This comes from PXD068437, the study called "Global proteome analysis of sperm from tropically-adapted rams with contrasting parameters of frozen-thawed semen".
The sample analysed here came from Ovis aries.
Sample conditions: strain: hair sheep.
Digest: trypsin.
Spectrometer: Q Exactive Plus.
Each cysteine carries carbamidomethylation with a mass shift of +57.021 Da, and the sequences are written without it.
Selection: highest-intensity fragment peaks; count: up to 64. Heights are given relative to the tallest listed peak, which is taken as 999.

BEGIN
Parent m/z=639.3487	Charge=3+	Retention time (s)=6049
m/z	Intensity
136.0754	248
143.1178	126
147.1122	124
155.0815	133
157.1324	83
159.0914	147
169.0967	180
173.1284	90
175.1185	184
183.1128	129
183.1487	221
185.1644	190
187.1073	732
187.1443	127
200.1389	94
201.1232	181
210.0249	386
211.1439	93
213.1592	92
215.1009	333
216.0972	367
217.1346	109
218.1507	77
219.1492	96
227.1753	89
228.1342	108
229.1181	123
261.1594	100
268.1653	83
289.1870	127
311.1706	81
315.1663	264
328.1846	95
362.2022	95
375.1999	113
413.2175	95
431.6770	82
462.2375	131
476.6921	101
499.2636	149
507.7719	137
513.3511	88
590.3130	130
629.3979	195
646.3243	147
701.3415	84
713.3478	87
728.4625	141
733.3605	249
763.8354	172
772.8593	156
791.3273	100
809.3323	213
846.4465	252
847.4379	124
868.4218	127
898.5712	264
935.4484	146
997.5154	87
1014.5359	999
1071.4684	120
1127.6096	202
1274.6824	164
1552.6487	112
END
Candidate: DVISQVFLPALSFSQHK
Match confidence: near certain, 99%
Could also be: none
Elemental formula: C89H138N22O25 | Calculated monoisotopic mass: 1915.0203 Da | Precursor mass error: +2.0 ppm | Intensity explained: 37% | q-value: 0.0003
What each peak is:
m/z 147.1122: y1 +K
m/z 499.2636: y4 +SQH
m/z 646.3243: y5 +F
m/z 733.3605: y6 +S
m/z 846.4465: y7 +L
m/z 1014.5359: y9 +PA
m/z 507.7719: y9++
m/z 1127.6096: y10 +L
m/z 1274.6824: y11 +F
m/z 215.1009: b2 +DV
m/z 328.1846: b3 +I
m/z 997.5154: y9-NH3
m/z 187.1073: a2
m/z 315.1663: internal SQV
m/z 375.1999: internal QVF